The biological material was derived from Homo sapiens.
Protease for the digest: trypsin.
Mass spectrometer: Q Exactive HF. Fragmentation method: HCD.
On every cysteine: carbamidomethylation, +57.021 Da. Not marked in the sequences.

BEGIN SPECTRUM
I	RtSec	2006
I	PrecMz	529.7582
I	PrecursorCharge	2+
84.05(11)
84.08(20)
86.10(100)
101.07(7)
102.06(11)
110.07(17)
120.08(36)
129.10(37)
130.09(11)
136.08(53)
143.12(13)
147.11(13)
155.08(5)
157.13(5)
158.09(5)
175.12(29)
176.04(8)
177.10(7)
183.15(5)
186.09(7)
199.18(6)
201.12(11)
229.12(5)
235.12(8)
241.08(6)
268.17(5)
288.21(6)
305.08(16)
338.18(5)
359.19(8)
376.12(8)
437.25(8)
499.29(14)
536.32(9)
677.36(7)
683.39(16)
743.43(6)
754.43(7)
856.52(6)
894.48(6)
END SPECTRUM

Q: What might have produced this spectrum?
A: (fo)-M(ox)EAFVVYR (confidence 0.90)

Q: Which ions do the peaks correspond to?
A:
175.12: y1
338.18: y2
437.25: y3
536.32: y4
683.39: y5
754.43: y6
176.04: b1
305.08: b2
376.12: b3
158.09: y1-NH3
241.08: b2-CH4SO
84.05: imm E-H2O
102.06: imm E
120.08: imm F
136.08: imm Y

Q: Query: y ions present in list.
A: y1, y2, y3, y4, y5 and y6.